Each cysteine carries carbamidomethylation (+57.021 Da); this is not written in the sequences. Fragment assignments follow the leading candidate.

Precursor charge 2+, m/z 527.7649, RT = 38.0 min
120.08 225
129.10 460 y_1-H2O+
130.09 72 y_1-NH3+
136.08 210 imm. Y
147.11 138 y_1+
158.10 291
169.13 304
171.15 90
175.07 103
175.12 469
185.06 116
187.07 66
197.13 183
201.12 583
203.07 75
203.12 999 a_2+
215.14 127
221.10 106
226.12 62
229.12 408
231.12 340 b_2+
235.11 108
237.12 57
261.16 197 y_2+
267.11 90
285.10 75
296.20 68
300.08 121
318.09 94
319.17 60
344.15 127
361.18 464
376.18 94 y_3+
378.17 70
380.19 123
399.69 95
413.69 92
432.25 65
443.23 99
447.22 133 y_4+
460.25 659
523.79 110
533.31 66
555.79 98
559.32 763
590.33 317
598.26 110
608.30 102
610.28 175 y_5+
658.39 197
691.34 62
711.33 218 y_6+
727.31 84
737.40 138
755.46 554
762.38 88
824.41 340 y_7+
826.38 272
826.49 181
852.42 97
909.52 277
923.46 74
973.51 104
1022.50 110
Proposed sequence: MVLTYADNK
Match confidence: 99%
Mods: none
Chemical formula: C46H75N11O15S
Mass error: -1.2 ppm
Bond coverage: 7 of 8
Protein's organism: Fervidobacterium pennivorans
Measured neutral mass: 1053.515 Da
Order not shown by the fragments: M1-V2
Likely also present: VEIEHM(ox)APVVVGER/3 at m/z 527.61, with y_1+ 175.12, b_2+ 229.12, y_3+ 361.18, y_4+ 460.25, y_5+ 559.32, b_5+ 608.30, y_6+ 658.39, b_7+ 826.38, y_9+ 973.51, b_9+ 1022.50

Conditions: The biological source of the sample is Fervidobacterium pennivorans DSM 9078. Proteins were extracted by bead-beating, briefly run into SDS-PAGE as a single band, alkylated and digested with trypsin. Peptides were analysed on an Orbitrap Exploris 480 in data-dependent mode and quantified by spectral counting. Sample details: strain: DSM 9078; genome: CP003260. Digestion was done with trypsin. Instrument used: Orbitrap Exploris 480.